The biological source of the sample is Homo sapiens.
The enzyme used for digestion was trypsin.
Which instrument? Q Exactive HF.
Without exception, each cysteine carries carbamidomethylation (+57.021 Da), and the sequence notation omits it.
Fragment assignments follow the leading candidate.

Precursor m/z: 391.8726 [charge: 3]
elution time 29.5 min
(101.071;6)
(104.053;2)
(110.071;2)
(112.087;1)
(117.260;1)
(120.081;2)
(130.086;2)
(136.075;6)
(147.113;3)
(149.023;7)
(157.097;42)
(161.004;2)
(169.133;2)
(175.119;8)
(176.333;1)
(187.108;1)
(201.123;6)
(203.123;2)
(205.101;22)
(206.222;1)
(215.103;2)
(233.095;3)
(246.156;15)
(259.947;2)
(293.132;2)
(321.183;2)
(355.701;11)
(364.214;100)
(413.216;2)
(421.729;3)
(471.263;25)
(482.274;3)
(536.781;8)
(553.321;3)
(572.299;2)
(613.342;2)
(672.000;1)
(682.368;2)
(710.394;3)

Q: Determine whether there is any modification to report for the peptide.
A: No, none.

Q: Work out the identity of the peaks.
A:
mz,ion
104.053,imm(M)
112.087,imm(R-17)
175.119,y1
187.108,VD-28 internal
205.101,a2
215.103,VD internal
233.095,b2
246.156,y2
355.701,y6-17^2+
364.214,y6^2+
413.216,y7-17^2+
421.729,y7^2+
471.263,y8^2+
482.274,PVRE internal
536.781,y9^2+
613.342,y5-17
710.394,y6-17

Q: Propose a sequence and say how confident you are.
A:
- TMVDPVREAR | firm

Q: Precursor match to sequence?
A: The deviation from the calculated m/z of 391.8730 is -1.0 ppm.

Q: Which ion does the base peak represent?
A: The signal at m/z 364.214 is annotated y6^2+: the last 6 residues (PVREAR), charge 2+.